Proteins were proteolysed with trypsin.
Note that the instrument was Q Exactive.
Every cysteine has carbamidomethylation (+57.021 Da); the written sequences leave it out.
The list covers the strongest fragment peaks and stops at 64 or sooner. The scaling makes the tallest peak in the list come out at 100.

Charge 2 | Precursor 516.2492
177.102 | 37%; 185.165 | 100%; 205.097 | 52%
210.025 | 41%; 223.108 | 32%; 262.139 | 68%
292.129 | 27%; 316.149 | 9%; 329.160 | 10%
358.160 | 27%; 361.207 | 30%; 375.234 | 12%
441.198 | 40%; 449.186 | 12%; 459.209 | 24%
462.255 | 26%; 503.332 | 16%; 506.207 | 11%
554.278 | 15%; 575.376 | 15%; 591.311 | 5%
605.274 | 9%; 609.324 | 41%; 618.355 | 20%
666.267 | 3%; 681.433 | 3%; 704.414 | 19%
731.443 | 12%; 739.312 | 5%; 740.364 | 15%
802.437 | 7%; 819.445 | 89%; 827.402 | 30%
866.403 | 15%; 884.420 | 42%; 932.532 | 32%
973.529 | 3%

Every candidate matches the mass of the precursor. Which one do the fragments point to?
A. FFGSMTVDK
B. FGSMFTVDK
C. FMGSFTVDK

Answer: B

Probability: 0.99
Peaks accounted for:
* 262.14 = y2
* 361.21 = y3
* 462.26 = y4
* 609.32 = y5
* 740.36 = y6
* 827.40 = y7
* 884.42 = y8
* 205.10 = b2
* 292.13 = b3
* 591.31 = y5-H2O
* 866.40 = y8-H2O
* 177.10 = a2
* 316.15 = int. TVD